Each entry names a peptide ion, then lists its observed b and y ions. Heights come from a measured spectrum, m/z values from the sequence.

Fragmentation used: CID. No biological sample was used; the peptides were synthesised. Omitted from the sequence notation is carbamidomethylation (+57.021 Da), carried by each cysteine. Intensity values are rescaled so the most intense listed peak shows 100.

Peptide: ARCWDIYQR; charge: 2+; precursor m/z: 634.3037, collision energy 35
228.146 3 b2+
303.178 2 y2+
347.680 1 y5++
388.176 2 b3+
466.241 10 y3+
483.219 2 b7++
520.735 1 y7++
547.248 2 b8++
574.255 2 b4+
579.325 98 y4+
598.785 2 y8++
689.282 100 b5+
694.352 9 y5+
802.366 14 b6+
880.431 10 y6+
965.430 10 b7+
1040.462 15 y7+
1093.488 11 b8+

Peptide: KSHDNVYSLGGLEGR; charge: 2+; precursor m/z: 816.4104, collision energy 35
232.140 3 y2+
353.193 4 b3+
361.183 5 y3+
394.717 1 y8++
422.701 6 b7++
466.217 7 b8++
468.220 27 b4+
474.267 3 y4+
522.759 2 b9++
525.783 1 y10++
531.289 9 y5+
582.263 4 b5+
582.804 1 y11++
588.310 45 y6+
636.323 4 b12++
681.331 21 b6+
700.844 6 b13++
701.394 22 y7+
708.847 100 y13++
729.355 2 b14++
752.363 65 y14++
788.426 62 y8+
844.395 13 b7+
931.427 9 b8+
951.489 100 y9+
1044.511 17 b9+
1050.558 23 y10+
1101.532 6 b10+
1158.554 3 b11+
1164.601 85 y11+
1271.638 3 b12+
1279.628 40 y12+
1400.680 13 b13+
1416.687 9 y13+
1457.702 3 b14+
1503.719 5 y14+

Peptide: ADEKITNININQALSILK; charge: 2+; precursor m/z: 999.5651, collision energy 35
373.281 3 y3+
444.209 6 b4+
460.313 10 y4+
557.293 21 b5+
573.397 5 y5+
644.434 10 y6+
658.341 10 b6+
670.898 2 y12++
677.852 2 b12++
713.370 3 b13++
721.422 1 y13++
769.912 2 b14++
772.493 11 y7+
777.964 1 y14++
813.428 3 b15++
842.012 14 y15++
869.970 10 b16++
885.468 25 b8+
886.536 37 y8+
906.533 100 y16++
926.512 7 b17++
964.047 2 y17++
1112.595 11 b10+
1113.663 72 y10+
1226.747 22 y11+
1340.790 21 y12+
1354.696 4 b12+
1425.733 6 b13+
1441.837 53 y13+
1538.817 7 b14+
1554.921 15 y14+
1625.849 2 b15+
1738.933 4 b16+
1852.017 2 b17+

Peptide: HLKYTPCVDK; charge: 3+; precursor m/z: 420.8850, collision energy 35
147.113 14 y1+
251.150 16 b2+
271.658 3 b4++
309.649 71 y5++
322.182 17 b5++
360.173 7 y6++
361.208 12 y3+
370.708 3 b6++
379.245 7 b3+
441.705 6 y7++
450.723 9 b7++
500.258 12 b8++
505.752 10 y8++
521.239 14 y4+
542.309 3 b4+
557.771 100 b9++
562.294 16 y9++
618.292 81 y5+
643.356 16 b5+
719.339 4 y6+
882.403 4 y7+

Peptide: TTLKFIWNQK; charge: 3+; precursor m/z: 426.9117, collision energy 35
203.103 17 b2+
288.150 6 y4++
344.692 3 y5++
352.721 4 b6++
389.214 10 y3+
418.227 3 y6++
445.760 3 b7++
482.274 6 y7++
538.816 100 y8++
575.294 25 y4+
589.340 28 y9++
591.350 4 b5+
688.378 2 y5+
704.434 5 b6+
835.446 3 y6+

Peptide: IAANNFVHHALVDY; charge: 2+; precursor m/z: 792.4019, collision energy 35
297.108 2 y2+
396.177 2 y3+
502.757 6 b9++
538.275 23 b10++
594.817 50 b11++
631.320 5 b6+
644.352 44 b12++
664.823 2 y11++
700.341 10 y12++
701.865 100 b13++
717.357 5 y6+
730.388 1 b7+
735.860 3 y13++
854.416 6 y7+
867.447 4 b8+
953.484 5 y8+
1004.506 5 b9+
1075.543 7 b10+
1100.552 4 y9+
1188.627 10 b11+
1214.595 2 y10+
1287.696 2 b12+

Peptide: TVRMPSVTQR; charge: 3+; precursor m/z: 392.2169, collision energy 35
175.119 3 y1+
201.123 10 b2+
202.616 3 y3++
244.636 3 b4++
252.150 3 y4++
293.163 3 b5++
303.178 6 y2+
336.679 11 b6++
344.193 5 y6++
357.224 4 b3+
386.213 100 b7++
404.225 30 y3+
436.737 4 b8++
488.265 52 b4+
500.766 2 b9++
503.294 10 y4+
537.298 4 y9++
590.326 2 y5+
672.350 5 b6+
687.378 2 y6+
771.418 2 b7+

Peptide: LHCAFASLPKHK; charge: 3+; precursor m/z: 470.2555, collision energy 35
251.150 13 b2+
284.172 1 y2+
411.181 2 b3+
450.723 2 b8++
464.274 100 y8++
499.793 2 y9++
509.319 7 y4+
579.808 24 y10++
631.827 3 b11++
648.338 2 y11++
700.324 1 b6+
709.436 1 y6+
787.356 3 b7+
900.440 1 b8+